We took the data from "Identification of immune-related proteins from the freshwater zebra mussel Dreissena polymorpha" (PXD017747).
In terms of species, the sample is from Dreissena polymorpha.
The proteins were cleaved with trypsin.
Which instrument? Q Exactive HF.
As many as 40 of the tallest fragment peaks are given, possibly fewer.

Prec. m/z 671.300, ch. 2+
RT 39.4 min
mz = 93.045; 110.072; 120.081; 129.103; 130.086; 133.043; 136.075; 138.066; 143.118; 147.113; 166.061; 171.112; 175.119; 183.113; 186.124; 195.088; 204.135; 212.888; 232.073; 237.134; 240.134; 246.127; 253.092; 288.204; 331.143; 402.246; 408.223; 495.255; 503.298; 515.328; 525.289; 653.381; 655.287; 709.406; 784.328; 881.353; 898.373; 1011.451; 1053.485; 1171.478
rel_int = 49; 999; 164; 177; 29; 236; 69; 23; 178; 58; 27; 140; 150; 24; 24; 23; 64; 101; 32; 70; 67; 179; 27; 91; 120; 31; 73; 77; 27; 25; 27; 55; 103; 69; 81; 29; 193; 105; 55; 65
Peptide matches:
  VAC[Carbamidomethyl]LNEC[Carbamidomethyl]SGFGK (0.99)
Molecular formula: C55H88N16O19S2
Monoisotopic mass: 1340.5853 Da
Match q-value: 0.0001
Protein's organism: Dreissena polymorpha
Neutral mass: 1340.585 Da
Explained peaks: y1 (147.113), y2 (204.135), y4 (408.223), y5 (495.255), y6 (655.287), y7 (784.328), y8 (898.373), y9 (1011.451), y10 (1171.478), b2 (171.112), b3 (331.143), y1-H2O (129.103), y1-NH3 (130.086), y2-H2O (186.124), y8-NH3 (881.353), a2 (143.118), immonium F (120.081), immonium C(cam) (133.043)